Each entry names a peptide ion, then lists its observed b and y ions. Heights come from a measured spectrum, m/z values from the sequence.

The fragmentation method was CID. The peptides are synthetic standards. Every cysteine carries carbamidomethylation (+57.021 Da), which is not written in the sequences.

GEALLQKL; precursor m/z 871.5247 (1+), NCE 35
258.108 10 b3
260.197 7 y2
371.193 48 b4
388.255 19 y3
484.277 58 b5
501.340 37 y4
612.335 83 b6
614.424 16 y5
685.461 87 y6
740.430 100 b7

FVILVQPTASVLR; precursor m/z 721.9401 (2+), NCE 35
247.144 9 b2
288.203 2 y2
360.228 17 b3
387.271 2 y3
436.253 3 y8²⁺
473.312 23 b4
474.303 13 y4
542.330 12 y10²⁺
545.341 7 y5
572.381 41 b5
598.872 15 y11²⁺
646.388 4 y6
648.406 3 y12²⁺
700.439 45 b6
743.441 93 y7
797.492 2 b7
871.500 100 y8
898.540 2 b8
969.577 5 b9
970.568 44 y9
1056.609 1 b10
1083.652 16 y10
1155.677 1 b11
1196.736 4 y11
1268.761 2 b12

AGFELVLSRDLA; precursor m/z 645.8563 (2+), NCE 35
203.139 2 y2
318.166 2 y3
405.177 1 b4
474.267 10 y4
487.277 3 b9²⁺
518.261 5 b5
544.790 58 b10²⁺
561.299 19 y5
581.827 2 y10²⁺
601.332 100 b11²⁺
610.338 2 y11²⁺
617.329 26 b6
674.383 15 y6
730.413 14 b7
773.452 8 y7
817.445 7 b8
886.536 4 y8
973.547 10 b9
1015.578 2 y9
1088.573 39 b10

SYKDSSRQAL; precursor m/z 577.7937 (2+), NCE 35
251.103 5 b2
331.198 3 y3
379.198 4 b3
412.698 2 b7²⁺
452.746 100 y8²⁺
476.728 12 b8²⁺
487.299 5 y4
494.225 22 b4
512.246 40 b9²⁺
534.278 12 y9²⁺
661.363 38 y6
668.289 2 b6
776.390 86 y7
824.390 7 b7
904.485 20 y8
952.448 2 b8

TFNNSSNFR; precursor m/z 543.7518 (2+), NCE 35
175.119 4 y1
249.123 26 b2
322.187 10 y2
363.166 5 b3
419.694 14 y7²⁺
436.230 8 y3
477.209 10 b4
493.228 7 y8²⁺
523.262 20 y4
564.241 6 b5
610.294 23 y5
651.273 2 b6
724.337 20 y6
765.316 2 b7
838.380 100 y7
912.385 2 b8

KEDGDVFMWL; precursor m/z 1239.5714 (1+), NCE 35
373.172 1 b3
545.220 11 b5
644.289 15 b6
791.357 21 b7
867.407 2 y7
922.398 56 b8
1108.477 100 b9
1111.476 2 y9

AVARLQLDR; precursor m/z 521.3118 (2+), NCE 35
171.113 5 b2
175.119 28 y1
242.150 2 b3
290.146 2 y2
320.200 2 b6²⁺
398.251 9 b4
400.741 5 y6²⁺
403.230 6 y3
434.256 2 b8²⁺
436.259 5 y7²⁺
485.793 26 y8²⁺
511.335 2 b5
531.289 7 y4
639.394 9 b6
644.373 17 y5
752.478 9 b7
867.505 100 b8

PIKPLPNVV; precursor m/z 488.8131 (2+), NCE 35
211.144 16 b2
217.155 8 y2
323.718 1 b6²⁺
331.198 1 y3
339.239 14 b3
380.739 8 b7²⁺
383.745 3 y7²⁺
428.250 25 y4
430.274 100 b8²⁺
436.292 1 b4
440.287 6 y8²⁺
549.376 17 b5
638.387 32 y6
646.429 2 b6
760.472 11 b7
766.482 25 y7
859.540 6 b8
879.566 4 y8